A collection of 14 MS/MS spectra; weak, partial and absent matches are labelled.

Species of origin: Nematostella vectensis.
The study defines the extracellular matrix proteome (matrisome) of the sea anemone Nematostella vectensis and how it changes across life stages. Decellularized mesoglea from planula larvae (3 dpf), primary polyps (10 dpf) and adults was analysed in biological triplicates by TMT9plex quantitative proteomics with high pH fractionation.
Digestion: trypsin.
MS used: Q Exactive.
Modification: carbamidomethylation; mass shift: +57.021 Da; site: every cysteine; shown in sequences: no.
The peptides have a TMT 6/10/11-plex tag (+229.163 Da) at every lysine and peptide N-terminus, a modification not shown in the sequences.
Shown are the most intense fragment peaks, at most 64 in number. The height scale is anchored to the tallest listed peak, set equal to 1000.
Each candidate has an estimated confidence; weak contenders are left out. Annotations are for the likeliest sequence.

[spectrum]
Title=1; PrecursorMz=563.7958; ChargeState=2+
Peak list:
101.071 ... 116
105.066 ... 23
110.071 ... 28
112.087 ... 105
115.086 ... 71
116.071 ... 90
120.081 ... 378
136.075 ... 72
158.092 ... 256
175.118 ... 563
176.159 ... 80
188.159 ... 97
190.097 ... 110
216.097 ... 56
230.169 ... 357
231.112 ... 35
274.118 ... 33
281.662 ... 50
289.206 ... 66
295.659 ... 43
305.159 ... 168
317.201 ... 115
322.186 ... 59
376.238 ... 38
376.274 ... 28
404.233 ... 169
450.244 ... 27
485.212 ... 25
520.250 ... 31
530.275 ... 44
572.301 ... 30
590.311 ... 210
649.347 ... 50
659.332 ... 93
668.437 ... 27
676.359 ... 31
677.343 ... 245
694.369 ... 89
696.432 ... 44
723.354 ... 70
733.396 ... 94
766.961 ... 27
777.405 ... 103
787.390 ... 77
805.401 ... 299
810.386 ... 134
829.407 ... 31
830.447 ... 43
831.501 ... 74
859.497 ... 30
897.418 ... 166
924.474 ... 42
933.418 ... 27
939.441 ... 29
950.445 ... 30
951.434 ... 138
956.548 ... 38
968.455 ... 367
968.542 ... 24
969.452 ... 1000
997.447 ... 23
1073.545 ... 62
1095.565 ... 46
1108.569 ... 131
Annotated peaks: y1 175.118 | y2 322.186 | y3 450.244 | y5 723.354 | y6 810.386 | b1 317.201 | b2 404.233 | b3 590.311 | b4 677.343 | b5 805.401 | y1-NH3 158.092 | y2-NH3 305.159 | y4-NH3 520.250 | b3-H2O 572.301 | b4-H2O 659.332 | b5-H2O 787.390 | a1 289.206 | a2 376.238 | a4 649.347 | a5 777.405 | internal SQ 216.097 | internal SW 274.118 | immonium Q 101.071 | immonium R-NH3 112.087 | immonium F 120.081 | whole tag 230.169
Hits:
- SSWSQFR 90%
Elemental formula: C48[13C]4H76N13[15N]O14
From protein: Endothelin-converting enzyme 1 (NEMVEDRAFT_v1g172129, A7SMH5)
Precursor neutral mass: 1125.577 Da

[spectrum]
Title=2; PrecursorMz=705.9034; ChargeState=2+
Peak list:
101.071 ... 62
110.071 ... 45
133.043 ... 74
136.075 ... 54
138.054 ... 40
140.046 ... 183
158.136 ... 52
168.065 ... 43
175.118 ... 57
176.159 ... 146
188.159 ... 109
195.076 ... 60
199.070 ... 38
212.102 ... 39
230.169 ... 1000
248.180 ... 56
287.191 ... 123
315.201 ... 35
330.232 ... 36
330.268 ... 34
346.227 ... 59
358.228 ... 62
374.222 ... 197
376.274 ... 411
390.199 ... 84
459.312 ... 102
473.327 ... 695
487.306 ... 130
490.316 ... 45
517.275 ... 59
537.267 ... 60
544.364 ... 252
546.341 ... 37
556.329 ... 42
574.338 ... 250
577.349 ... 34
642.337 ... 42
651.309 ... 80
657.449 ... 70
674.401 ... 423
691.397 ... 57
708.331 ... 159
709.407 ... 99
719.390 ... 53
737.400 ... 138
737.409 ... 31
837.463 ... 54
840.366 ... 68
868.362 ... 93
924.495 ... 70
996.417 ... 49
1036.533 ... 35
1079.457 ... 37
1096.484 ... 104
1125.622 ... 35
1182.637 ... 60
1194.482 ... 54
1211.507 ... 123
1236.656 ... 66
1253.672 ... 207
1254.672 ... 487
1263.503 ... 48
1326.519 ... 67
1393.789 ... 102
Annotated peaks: y1 376.274 | y2 490.316 | y3 577.349 | y4 674.401 | y5 837.463 | y6 924.495 | b1 287.191 | b2 374.222 | b3 487.306 | b4 574.338 | b5 737.400 | b4-H2O 556.329 | b5-H2O 719.390 | a2 346.227 | a3 459.312 | a4 546.341 | a5 709.407 | immonium Y 136.075 | whole tag 230.169
Hits:
- GSISYPSNK 99%
Elemental formula: C57[13C]8H105N13[15N]2O19
From protein: Rho GTPase-activating protein 12 (NEMVEDRAFT_v1g231755, A7RG61)
Precursor neutral mass: 1409.792 Da

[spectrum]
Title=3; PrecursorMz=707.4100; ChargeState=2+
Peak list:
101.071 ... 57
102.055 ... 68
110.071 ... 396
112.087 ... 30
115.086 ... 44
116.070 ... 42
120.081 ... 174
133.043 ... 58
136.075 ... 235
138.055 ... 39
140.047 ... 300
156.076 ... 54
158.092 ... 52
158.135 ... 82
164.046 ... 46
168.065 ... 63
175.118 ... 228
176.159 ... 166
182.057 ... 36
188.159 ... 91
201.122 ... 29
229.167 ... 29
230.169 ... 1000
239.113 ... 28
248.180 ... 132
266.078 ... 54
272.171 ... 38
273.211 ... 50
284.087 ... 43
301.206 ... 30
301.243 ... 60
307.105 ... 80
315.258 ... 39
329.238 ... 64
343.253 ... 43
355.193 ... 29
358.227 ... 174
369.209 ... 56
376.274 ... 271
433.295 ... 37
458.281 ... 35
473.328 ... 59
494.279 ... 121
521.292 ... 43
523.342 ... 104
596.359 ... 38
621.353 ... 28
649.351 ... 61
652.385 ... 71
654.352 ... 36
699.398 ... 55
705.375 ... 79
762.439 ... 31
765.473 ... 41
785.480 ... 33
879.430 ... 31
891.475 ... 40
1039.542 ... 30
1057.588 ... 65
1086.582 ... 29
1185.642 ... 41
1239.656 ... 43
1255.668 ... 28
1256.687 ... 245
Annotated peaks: y1 376.274 | y2 523.342 | y3 652.385 | y4 765.473 | b1 358.227 | b2 521.292 | b3 649.351 | b4 762.439 | b5 891.475 | a3 621.353 | immonium Q 101.071 | immonium E 102.055 | immonium F 120.081 | immonium Y 136.075 | whole tag 230.169
Hits:
- QYQLEFK 85%
Elemental formula: C61[13C]8H106N12[15N]2O17
From protein: Cilia- and flagella-associated protein 58 central coiled coil domain-containing protein (NEMVEDRAFT_v1g158054, A7RFV9)
Precursor neutral mass: 1412.805 Da

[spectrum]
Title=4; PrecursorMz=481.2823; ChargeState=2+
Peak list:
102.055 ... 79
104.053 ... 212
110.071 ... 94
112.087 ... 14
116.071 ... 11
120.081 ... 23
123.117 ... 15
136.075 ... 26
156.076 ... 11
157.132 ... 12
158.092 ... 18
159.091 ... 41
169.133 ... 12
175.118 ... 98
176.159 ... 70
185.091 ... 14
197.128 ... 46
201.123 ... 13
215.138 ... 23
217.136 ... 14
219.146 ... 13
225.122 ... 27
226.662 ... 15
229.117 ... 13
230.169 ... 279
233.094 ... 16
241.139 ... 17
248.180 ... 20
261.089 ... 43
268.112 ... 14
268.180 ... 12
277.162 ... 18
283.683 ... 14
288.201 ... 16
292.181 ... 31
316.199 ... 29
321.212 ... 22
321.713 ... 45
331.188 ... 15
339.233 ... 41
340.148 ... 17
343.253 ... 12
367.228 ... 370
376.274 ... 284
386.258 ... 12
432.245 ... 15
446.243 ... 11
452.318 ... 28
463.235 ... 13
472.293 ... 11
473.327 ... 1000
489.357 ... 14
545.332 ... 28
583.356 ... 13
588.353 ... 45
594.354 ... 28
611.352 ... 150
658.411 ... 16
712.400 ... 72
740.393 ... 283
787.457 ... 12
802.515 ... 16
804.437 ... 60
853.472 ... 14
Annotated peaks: none
Hits: no reliable match
Precursor neutral mass: 960.550 Da

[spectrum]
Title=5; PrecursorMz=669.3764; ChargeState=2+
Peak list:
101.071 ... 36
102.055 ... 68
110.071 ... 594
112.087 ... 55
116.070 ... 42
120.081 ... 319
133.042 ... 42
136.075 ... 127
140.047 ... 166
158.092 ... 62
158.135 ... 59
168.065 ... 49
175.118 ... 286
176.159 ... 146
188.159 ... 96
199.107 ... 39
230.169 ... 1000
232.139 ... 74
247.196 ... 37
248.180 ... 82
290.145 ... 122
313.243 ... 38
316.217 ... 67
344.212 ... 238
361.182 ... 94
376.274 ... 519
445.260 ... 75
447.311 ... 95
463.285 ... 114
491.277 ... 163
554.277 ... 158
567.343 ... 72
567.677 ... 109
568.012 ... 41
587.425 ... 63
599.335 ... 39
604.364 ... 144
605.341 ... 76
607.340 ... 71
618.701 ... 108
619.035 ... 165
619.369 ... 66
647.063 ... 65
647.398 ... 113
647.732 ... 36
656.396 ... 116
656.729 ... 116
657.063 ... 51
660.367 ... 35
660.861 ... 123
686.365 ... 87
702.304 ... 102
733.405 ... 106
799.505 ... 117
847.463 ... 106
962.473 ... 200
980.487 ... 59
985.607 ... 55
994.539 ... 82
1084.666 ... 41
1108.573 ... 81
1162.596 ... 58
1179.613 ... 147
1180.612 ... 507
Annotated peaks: y1 376.274 | y3 605.341 | y6 994.539 | b1 344.212 | b2 491.277 | b3 604.364 | b4 733.405 | b6 962.473 | a1 316.217 | a2 463.285 | p-H2O^2 660.367 | p-NH3^2 660.861 | immonium E 102.055 | immonium F 120.081 | whole tag 230.169
Hits:
- NFLENDK 70%
Precursor neutral mass: 1336.738 Da

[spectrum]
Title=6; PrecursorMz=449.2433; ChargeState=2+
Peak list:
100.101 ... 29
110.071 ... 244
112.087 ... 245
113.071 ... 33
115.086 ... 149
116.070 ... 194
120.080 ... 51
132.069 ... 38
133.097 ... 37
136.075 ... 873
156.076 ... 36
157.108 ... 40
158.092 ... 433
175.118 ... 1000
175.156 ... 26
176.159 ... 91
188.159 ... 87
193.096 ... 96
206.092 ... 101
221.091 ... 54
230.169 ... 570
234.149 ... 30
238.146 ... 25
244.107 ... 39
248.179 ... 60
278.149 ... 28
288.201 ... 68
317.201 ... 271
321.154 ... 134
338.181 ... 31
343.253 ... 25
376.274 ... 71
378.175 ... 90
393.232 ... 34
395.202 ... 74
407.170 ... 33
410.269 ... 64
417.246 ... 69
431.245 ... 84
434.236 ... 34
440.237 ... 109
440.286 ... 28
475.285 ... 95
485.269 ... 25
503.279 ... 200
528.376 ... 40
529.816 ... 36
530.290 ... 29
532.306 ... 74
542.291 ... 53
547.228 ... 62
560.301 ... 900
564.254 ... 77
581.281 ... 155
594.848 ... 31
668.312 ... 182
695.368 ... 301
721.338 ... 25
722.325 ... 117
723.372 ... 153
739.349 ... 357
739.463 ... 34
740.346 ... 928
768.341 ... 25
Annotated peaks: none
Hits: none found
Precursor neutral mass: 896.472 Da

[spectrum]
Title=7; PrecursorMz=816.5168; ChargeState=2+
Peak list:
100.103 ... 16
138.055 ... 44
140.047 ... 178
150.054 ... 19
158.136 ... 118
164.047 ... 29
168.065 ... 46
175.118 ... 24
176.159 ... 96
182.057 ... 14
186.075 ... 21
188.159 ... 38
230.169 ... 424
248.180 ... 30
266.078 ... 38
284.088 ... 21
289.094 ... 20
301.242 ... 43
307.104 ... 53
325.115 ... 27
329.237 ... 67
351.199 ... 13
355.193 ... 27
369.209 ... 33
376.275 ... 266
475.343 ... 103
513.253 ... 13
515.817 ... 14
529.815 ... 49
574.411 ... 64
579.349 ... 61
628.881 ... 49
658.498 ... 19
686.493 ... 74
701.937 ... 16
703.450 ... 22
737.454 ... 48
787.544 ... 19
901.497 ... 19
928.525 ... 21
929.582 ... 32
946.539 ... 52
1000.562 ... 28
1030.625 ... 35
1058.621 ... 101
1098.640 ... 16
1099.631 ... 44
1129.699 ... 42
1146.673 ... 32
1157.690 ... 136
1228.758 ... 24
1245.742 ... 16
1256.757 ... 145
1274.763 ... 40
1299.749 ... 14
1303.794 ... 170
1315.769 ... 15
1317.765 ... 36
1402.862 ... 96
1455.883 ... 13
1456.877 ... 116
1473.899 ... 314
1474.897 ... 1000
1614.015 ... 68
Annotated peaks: y1 376.275 | y2 475.343 | y3 574.411 | y4 703.450 | y6 946.539 | y7 1303.794 | b1 329.237 | b2 686.493 | b4 929.582 | b5 1058.621 | b5^2 529.815 | b6 1157.690 | b6^2 579.349 | b7 1256.757 | b7^2 628.881 | y6-H2O 928.525 | a1 301.242 | a2 658.498 | a3 787.544 | a5 1030.625 | a6 1129.699 | a7 1228.758 | whole tag 230.169
Hits:
- VKENEVVK 90%
Elemental formula: C65[13C]12H133N14[15N]3O20
Precursor neutral mass: 1631.019 Da

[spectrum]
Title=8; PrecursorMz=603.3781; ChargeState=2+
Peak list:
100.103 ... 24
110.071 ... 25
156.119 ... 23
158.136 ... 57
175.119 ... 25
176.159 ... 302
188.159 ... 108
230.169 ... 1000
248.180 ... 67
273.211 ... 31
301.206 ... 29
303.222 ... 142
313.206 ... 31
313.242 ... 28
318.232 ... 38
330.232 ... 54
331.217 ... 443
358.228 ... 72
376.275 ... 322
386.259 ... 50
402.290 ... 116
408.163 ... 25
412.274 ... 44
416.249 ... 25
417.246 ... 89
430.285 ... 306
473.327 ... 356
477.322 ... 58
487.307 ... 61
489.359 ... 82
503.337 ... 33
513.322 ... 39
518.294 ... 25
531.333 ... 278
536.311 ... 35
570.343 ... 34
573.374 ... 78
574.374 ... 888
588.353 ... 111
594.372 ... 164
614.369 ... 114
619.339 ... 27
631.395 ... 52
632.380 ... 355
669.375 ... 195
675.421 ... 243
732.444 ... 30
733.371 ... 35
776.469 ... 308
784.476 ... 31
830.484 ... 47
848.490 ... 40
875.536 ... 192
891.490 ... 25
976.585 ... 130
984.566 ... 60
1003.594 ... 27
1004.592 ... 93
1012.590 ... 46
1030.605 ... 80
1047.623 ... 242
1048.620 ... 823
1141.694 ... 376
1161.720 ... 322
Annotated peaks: y1 376.275 | y2 473.327 | y3 574.374 | y4 675.421 | y5 776.469 | y6 875.536 | b1 331.217 | b2 430.285 | b3 531.333 | b4 632.380 | b6 830.484 | b2-H2O 412.274 | b3-H2O 513.322 | b4-H2O 614.369 | a1 303.222 | a2 402.290 | a3 503.337 | p-H2O^2 594.372 | whole tag 230.169
Hits:
- TVTTTPK 65%
Precursor neutral mass: 1204.742 Da

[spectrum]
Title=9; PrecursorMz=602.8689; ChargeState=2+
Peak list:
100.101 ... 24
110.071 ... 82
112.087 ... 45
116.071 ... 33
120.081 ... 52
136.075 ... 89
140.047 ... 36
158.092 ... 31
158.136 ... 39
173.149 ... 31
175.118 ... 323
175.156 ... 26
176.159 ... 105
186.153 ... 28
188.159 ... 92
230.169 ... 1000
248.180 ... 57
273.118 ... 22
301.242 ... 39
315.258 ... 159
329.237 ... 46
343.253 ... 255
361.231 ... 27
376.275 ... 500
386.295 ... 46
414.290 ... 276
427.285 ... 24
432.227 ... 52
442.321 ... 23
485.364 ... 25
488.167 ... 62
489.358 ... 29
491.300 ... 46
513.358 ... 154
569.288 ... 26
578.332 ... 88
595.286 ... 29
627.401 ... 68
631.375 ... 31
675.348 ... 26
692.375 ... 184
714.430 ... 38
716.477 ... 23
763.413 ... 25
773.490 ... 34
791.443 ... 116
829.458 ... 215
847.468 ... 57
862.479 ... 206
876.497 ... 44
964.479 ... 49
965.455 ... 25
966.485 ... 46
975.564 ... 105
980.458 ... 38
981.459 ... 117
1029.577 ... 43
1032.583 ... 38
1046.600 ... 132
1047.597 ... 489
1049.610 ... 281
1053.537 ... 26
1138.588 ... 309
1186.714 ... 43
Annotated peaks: y1 376.275 | y2 491.300 | y4 692.375 | y5 791.443 | y6 862.479 | b1 343.253 | b2 414.290 | b3 513.358 | b5 714.430 | b6 829.458 | y4-NH3 675.348 | a1 315.258 | a2 386.295 | a3 485.364 | whole tag 230.169
Hits:
- LAVSNDK 45%
- LAVNSDK 5%
These differ by one swap of neighbours.
Precursor neutral mass: 1203.723 Da

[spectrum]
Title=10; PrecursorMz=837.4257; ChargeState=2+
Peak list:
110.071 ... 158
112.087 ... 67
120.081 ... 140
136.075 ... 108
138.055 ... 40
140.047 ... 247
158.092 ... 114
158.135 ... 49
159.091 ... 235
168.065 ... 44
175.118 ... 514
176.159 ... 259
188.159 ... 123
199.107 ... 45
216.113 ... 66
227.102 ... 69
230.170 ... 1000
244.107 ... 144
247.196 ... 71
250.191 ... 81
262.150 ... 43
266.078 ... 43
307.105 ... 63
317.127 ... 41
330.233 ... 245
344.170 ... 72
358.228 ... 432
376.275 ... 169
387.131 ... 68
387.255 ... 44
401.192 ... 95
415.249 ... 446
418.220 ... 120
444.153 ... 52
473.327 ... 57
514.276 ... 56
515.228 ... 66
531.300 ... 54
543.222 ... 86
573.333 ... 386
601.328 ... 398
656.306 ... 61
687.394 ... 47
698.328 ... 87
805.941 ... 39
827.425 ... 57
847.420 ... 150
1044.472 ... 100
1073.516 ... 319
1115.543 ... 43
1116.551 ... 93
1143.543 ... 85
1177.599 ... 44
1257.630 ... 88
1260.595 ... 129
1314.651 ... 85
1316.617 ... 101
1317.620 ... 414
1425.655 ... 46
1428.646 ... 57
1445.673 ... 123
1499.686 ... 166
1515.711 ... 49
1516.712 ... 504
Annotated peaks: none
Hits: no reliable match
Precursor neutral mass: 1672.837 Da

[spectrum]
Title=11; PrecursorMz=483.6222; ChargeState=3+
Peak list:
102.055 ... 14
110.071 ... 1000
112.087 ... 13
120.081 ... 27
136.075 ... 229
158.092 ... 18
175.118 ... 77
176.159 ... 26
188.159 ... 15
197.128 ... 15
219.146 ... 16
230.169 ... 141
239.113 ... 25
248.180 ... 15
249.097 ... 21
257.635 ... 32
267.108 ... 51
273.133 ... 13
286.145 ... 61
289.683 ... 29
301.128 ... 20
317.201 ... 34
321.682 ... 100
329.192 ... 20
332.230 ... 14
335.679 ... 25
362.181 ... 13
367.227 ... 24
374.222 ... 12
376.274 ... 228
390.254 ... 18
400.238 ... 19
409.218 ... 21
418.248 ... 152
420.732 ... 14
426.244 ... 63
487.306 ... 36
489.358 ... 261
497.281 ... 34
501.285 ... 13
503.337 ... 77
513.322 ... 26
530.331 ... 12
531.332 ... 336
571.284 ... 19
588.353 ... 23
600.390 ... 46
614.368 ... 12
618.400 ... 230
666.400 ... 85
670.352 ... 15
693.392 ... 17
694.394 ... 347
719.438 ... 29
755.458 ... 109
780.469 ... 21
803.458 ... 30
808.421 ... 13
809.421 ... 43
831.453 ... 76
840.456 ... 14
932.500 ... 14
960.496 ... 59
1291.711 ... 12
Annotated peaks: y1 376.274 | y2 489.358 | y3 618.400 | y4 755.458 | b1 317.201 | b2 418.248 | b3 531.332 | b4 694.394 | b5 831.453 | b6 960.496 | y3-H2O 600.390 | b2-H2O 400.238 | b3-H2O 513.322 | a2 390.254 | a3 503.337 | a4 666.400 | a5 803.458 | a6 932.500 | internal HE-CO 239.113 | internal HE-H2O 249.097 | internal HE 267.108 | internal YH-CO 273.133 | internal YH 301.128 | immonium E 102.055 | immonium H 110.071 | immonium Y 136.075 | whole tag 230.169
Hits:
- STLYHEIK 98%
Elemental formula: C61[13C]8H111N13[15N]2O18
From protein: Uricase (NEMVEDRAFT_v1g175574, A7SYI1)
Precursor neutral mass: 1447.845 Da

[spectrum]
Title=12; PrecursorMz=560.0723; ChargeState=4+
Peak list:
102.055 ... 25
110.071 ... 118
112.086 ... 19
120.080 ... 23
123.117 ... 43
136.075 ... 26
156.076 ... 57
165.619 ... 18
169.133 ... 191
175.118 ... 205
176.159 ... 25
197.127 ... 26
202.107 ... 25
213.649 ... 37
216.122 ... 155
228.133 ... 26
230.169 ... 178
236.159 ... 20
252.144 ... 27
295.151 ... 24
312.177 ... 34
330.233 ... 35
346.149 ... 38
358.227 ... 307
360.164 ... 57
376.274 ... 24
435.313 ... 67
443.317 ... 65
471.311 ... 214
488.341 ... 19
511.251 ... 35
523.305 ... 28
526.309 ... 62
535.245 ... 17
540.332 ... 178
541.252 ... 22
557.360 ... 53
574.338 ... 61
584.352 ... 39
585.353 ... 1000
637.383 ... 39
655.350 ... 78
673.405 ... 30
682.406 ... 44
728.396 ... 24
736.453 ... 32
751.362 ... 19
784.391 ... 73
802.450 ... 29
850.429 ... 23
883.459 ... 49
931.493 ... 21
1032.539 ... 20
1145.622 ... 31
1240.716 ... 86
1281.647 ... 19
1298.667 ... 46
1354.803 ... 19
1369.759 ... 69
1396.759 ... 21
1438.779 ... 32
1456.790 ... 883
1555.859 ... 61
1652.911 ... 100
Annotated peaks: y1 175.118 | y2 312.177 | y4 526.309 | y5 655.350 | y6 784.391 | y7 883.459 | y8 1240.716 | y9 1369.759 | y10 1456.790 | y11 1555.859 | y12 1652.911 | b1 358.227 | b2 471.311 | b3 585.353 | b4 682.406 | b8 1354.803 | y2-NH3 295.151 | y10-H2O 1438.779 | a1 330.233 | a2 443.317 | a3 557.360 | internal PV-CO 169.133 | internal PV 197.127 | internal LN 228.133 | internal SEK 574.338 | internal VSEK 673.405 | immonium E 102.055 | immonium H 110.071 | immonium R-NH3 112.086 | whole tag 230.169
Hits:
- QLNPVSEKVEETLHR 99%
Elemental formula: C92[13C]8H167N25[15N]2O30
From protein: Hemicentin-1-like von Willebrand factor A domain-containing protein (NEMVEDRAFT_v1g242345, A7S2A9)
Precursor neutral mass: 2236.260 Da

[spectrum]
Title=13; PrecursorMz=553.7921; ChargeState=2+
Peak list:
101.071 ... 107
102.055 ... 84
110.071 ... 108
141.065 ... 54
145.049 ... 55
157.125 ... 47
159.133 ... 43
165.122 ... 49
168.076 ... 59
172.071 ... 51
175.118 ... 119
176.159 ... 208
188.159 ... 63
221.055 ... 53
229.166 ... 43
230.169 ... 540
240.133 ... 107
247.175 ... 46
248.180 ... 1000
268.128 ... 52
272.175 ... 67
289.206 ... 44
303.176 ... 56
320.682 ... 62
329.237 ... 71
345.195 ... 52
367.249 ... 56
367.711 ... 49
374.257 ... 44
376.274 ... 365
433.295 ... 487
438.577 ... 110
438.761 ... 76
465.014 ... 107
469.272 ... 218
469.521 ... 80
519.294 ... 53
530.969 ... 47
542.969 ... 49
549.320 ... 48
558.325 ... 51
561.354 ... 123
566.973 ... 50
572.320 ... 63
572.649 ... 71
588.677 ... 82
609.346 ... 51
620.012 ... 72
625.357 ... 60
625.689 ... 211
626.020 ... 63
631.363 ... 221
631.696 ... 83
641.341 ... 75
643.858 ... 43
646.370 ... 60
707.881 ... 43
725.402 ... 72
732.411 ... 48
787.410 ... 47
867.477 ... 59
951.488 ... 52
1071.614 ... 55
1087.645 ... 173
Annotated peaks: none
Hits: no confident match
Precursor neutral mass: 1105.570 Da

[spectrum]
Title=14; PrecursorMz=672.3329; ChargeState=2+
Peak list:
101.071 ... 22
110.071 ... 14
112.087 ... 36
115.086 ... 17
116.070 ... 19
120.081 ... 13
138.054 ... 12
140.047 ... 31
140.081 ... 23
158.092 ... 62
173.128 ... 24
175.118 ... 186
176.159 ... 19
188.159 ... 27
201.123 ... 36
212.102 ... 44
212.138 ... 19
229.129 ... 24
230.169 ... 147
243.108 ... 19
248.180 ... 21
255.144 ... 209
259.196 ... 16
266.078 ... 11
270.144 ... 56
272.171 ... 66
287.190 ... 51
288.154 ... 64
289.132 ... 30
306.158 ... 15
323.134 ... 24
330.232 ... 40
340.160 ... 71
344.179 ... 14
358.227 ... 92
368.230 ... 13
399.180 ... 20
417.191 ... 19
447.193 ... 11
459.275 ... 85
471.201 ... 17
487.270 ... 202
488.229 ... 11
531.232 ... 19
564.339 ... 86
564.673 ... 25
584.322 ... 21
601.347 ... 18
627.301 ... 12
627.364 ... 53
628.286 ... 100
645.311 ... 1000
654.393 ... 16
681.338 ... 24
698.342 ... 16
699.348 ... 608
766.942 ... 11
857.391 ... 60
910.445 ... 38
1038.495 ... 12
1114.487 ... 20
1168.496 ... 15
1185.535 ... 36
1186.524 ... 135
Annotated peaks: y1 175.118 | y2 306.158 | y5 645.311 | y7 857.391 | b1 287.190 | b2 358.227 | b3 487.270 | b4 584.322 | b5 699.348 | b7 910.445 | b8 1038.495 | y1-NH3 158.092 | y2-NH3 289.132 | y3-NH3 417.191 | y4-NH3 531.232 | y5-NH3 628.286 | b5-H2O 681.338 | a1 259.196 | a2 330.232 | a3 459.275 | internal PN 212.102 | internal NQ 243.108 | internal PNQ 340.160 | internal PNQM 471.201 | immonium Q 101.071 | immonium R-NH3 112.087 | whole tag 230.169
Hits:
- GAEPDPNQMR 98%
Elemental formula: C52[13C]4H91N16[15N]O19S
From protein: Homogentisate 1,2-dioxygenase (NEMVEDRAFT_v1g239778, A7RPG9)
Precursor neutral mass: 1342.651 Da